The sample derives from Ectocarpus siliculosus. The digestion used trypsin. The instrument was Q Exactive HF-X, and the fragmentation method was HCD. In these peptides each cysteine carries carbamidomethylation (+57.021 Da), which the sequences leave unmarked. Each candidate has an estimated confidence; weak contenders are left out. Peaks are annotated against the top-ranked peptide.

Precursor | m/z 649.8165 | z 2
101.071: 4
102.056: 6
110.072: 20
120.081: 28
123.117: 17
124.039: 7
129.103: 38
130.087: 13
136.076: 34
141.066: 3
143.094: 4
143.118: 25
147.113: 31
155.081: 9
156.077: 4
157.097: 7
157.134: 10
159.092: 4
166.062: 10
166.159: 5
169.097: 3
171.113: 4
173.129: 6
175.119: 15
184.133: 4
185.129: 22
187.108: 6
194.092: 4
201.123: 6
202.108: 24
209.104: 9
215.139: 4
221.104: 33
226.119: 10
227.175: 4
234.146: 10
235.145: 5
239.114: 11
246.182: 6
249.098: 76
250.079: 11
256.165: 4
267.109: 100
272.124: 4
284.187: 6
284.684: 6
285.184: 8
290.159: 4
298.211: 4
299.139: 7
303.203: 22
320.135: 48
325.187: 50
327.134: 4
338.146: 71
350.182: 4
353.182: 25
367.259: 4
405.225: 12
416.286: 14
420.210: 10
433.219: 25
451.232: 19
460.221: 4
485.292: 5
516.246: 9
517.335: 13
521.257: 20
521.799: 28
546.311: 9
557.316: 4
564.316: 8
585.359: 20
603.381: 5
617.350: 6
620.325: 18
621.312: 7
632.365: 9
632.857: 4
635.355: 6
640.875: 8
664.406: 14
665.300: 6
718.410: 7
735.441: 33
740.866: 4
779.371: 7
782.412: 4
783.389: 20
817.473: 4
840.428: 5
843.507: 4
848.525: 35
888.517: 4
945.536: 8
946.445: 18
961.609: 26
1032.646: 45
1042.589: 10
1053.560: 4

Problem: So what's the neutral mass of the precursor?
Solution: 1297.618 Da, i.e. (m/z − 1.00728) × 2.

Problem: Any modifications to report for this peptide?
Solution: Yes, the peptide has cyclisation to pyroglutamate on the N-terminus.

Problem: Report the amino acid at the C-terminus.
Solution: K = lysine.

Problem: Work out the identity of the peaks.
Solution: 325.187 -> a4, 129.103 -> y1-H2O, 136.076 -> immonium Y, 147.113 -> y1, 353.182 -> b4, 521.257 -> y5, 783.389 -> y7, 620.325 -> y6, 946.445 -> y8, 130.087 -> y1-NH3, 234.146 -> y2, 420.210 -> y4, 155.081 -> a2, 516.246 -> b5, 102.056 -> immonium E, 101.071 -> immonium Q

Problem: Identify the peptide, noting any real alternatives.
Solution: [Gln->pyro-Glu]-QAGIYYVTGESK
Match confidence: confident, 99%
Likely interfering peptide: EHALLAFTLGVK, charge 2, m/z 649.88; its peaks: 246.182 -> y2, 267.109 -> b2, 303.203 -> y3, 338.146 -> b3, 416.286 -> y4, 451.232 -> b4, 517.335 -> y5, 564.316 -> b5, 635.355 -> b6, 664.406 -> y6, 735.441 -> y7, 848.525 -> y8, 961.609 -> y9, 1032.646 -> y10